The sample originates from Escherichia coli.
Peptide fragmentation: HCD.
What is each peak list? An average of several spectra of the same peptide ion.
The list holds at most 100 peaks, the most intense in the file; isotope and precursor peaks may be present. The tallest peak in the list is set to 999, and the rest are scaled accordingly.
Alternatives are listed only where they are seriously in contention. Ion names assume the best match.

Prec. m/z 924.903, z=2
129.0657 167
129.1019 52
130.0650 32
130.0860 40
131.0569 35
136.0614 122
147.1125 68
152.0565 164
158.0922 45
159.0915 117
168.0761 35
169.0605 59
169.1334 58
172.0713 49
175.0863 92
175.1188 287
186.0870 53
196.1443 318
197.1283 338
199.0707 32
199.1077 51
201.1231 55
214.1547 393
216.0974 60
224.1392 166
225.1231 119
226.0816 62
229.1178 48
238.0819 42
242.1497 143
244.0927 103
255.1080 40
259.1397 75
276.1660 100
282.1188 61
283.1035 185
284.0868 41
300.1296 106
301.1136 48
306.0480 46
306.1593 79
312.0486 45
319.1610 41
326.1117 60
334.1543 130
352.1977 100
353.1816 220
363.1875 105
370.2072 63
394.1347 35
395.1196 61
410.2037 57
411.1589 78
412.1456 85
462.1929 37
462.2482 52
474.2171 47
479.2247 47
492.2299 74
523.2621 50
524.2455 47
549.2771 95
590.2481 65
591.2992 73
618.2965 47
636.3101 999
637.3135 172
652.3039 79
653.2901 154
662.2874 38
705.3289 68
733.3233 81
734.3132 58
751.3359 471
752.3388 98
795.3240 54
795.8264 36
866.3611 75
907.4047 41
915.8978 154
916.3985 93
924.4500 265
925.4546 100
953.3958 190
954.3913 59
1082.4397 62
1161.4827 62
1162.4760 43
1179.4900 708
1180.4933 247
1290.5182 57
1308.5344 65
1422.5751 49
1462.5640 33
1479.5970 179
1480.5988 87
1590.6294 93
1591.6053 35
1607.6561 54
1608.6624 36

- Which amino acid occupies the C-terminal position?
  Arginine, written R.

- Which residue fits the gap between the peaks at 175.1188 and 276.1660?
  The spacing of 101.0472 matches threonine (T), whose residue mass is 101.0477.

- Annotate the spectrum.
  175.1188  y1
276.1660  y2
462.2482  y3
549.2771  y4
636.3101  y5
751.3359  y6
866.3611  y7
953.3958  y8
1082.4397  y9
1179.4900  y10
590.2481  y10 2+
1308.5344  y11
1422.5751  y12
1479.5970  y13
1607.6561  y14
242.1497  b2
370.2072  b3
158.0922  y1-NH3
259.1397  y2-NH3
618.2965  y5-H2O
733.3233  y6-H2O
734.3132  y6-NH3
1161.4827  y10-H2O
1290.5182  y11-H2O
1462.5640  y13-NH3
1590.6294  y14-NH3
795.3240  y14-H2O 2+
224.1392  b2-H2O
225.1231  b2-NH3
352.1977  b3-H2O
353.1816  b3-NH3
410.2037  b4-NH3
523.2621  b5-H2O
524.2455  b5-NH3
652.3039  b6-H2O
653.2901  b6-NH3
214.1547  a2
915.8978  parent-H2O 2+
172.0713  internal GN
186.0870  internal QG
216.0974  internal NE-CO
226.0816  internal NE-H2O
244.0927  internal NE
283.1035  internal GNE-H2O
300.1296  internal QGN
301.1136  internal GNE
462.1929  internal SSWT
159.0915  W immonium
637.3135  y5 13C
752.3388  y6 13C
795.8264  y14-H2O 2+ 13C
916.3985  parent-H2O 2+ 13C
954.3913  y8 13C
1162.4760  y10-H2O 13C
1180.4933  y10 13C
1480.5988  y13 13C
1608.6624  y14 13C

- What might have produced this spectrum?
  QIQGNEPESDN[Deamidated]SSWTR
Confidence in the match: 99%

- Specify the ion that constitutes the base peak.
  The peak at m/z 636.3101 is the ion y5, which here means the last 5 residues (SSWTR), charge 1+.